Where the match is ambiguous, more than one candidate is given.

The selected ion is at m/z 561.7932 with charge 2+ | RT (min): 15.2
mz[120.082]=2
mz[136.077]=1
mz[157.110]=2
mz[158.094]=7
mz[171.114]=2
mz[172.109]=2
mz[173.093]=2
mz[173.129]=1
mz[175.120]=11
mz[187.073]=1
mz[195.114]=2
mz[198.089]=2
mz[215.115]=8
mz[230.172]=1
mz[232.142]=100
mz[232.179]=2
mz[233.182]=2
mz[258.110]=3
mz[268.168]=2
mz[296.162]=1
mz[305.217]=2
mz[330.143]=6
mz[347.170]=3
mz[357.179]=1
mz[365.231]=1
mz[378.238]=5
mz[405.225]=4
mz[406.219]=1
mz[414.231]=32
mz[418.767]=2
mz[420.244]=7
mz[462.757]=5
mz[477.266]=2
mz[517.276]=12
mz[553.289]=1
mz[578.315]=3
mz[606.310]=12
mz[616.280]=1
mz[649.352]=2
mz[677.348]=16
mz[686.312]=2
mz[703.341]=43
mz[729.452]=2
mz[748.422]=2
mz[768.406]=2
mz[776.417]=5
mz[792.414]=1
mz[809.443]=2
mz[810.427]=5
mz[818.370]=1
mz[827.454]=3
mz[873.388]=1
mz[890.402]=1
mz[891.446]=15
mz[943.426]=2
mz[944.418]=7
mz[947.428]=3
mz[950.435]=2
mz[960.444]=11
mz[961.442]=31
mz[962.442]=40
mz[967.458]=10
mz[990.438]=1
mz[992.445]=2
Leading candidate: (+304.21)-DGEAVDGR, probability 99%
Modifications: a TMTpro tag on the N-terminus | Precursor mass error: +7.2 ppm | Intensity explained: 57% | Bond coverage: 7 of 7 | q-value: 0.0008 | Protein's organism: Mus musculus | Precursor neutral mass: 1121.572 Da | Order not fixed by the main ion series: none
Ion assignments:
ion	m/z
y1-18	157.110
y1-17	158.094
int(AV)	171.114
y1	175.120
int(GE)	187.073
y2-17	215.115
y2	232.142
int(GEA)	258.110
intact tag	305.217
y3-17	330.143
y3	347.170
int(GEAV)	357.179
b1	420.244
b2	477.266
y5	517.276
a3	578.315
b3	606.310
a4	649.352
b4	677.348
y7-17	686.312
y7	703.341
a5	748.422
b5	776.417
b6	891.446

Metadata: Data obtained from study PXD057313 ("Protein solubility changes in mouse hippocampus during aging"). Biological source: Mus musculus. Experimental condition: run type: fraction series; material: hippocampus; fraction: 9. Protease for the digest: trypsin. Fragmentation: HCD; instrument: Orbitrap Exploris 480.